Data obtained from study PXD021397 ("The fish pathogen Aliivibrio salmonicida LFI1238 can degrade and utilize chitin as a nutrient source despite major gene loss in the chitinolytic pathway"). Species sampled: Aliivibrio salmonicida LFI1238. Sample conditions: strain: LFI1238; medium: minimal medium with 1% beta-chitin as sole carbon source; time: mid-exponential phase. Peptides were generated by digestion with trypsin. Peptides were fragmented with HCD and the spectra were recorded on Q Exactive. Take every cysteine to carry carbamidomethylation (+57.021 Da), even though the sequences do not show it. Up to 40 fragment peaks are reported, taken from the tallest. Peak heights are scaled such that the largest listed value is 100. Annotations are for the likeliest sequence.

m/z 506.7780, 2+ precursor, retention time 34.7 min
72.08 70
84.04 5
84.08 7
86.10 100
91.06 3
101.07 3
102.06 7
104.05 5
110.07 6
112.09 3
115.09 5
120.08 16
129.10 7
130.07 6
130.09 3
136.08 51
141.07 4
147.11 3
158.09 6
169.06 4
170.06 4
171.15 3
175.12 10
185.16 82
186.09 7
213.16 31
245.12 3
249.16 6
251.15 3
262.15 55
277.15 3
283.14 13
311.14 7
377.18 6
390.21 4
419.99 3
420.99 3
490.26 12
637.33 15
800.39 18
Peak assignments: {"imm L/I": 86.10, "a_2": 185.16, "imm V": 72.08, "y_2": 262.15, "imm Y": 136.08, "b_2": 213.16, "y_6": 800.39, "imm F": 120.08, "y_5": 637.33, "internal YF-28": 283.14, "y_4": 490.26, "y_1": 175.12, "internal YF": 311.14, "internal LY-28": 249.16, "y_3": 377.18, "y_1-17": 158.09, "imm R-17": 112.09, "y_2-17": 245.12, "internal LY": 277.15}
What it could be:
1. VLYFIDSR - almost certain, 99%
Formula: C48H73N11O13
Calculated monoisotopic mass: 1011.5389 Da
Error: +2.5 ppm
Cleavages seen: 6 of 7
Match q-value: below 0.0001
Protein match: Arginine--tRNA ligase (argS, B6EI57)
Location: 334-341
Protein's organism: Aliivibrio salmonicida
Residues whose order the peaks leave open: V1-L2